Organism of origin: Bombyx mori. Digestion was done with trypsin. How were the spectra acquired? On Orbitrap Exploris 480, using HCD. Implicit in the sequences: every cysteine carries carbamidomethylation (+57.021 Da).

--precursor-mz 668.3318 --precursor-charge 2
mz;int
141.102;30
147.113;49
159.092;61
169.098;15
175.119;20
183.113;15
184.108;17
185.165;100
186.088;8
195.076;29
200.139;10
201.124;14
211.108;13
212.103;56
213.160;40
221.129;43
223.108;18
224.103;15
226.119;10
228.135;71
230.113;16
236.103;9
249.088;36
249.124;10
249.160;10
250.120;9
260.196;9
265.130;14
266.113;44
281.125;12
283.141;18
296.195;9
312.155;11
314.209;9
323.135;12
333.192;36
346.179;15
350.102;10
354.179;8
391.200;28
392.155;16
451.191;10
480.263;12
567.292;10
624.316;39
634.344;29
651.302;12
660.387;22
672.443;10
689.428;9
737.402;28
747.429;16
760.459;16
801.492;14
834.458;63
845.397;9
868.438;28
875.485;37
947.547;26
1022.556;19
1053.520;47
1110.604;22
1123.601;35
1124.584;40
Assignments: immonium W = 159.092 | b2 = 212.103 | y1 = 147.113 | y9 = 1053.520 | b3-NH3 = 266.113 | y5 = 624.316 | y2 = 333.192 | b2-NH3 = 195.076 | y7 = 868.438 | y6 = 737.402 | b3 = 283.141 | a2 = 184.108 | b3-H2O = 265.130 | y3 = 480.263 | b4-NH3 = 323.135 | y4 = 567.292 | b5-NH3 = 451.191 | int. PAG = 226.119 | int. PAGQ = 354.179
Rank 1: NPAGQMIGSFWK
Certainty: 0.99
Molecular formula: C61H90N16O16S
Calculated mass: 1334.6441 Da
Mass error: +3.7 ppm
Explained intensity: 35%
Backbone bonds with an ion: 9 of 11
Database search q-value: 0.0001
Neutral mass: 1334.649 Da
Residues the ladder does not order: N1-P2, G4-Q5
Likely interfering peptide: LVTFDATNTLLK (2+), giving b2 = 213.160 | y2 = 260.196 | b3 = 314.209 | y7 = 760.459 | y8 = 875.485 | y9 = 1022.556 | y10 = 1123.601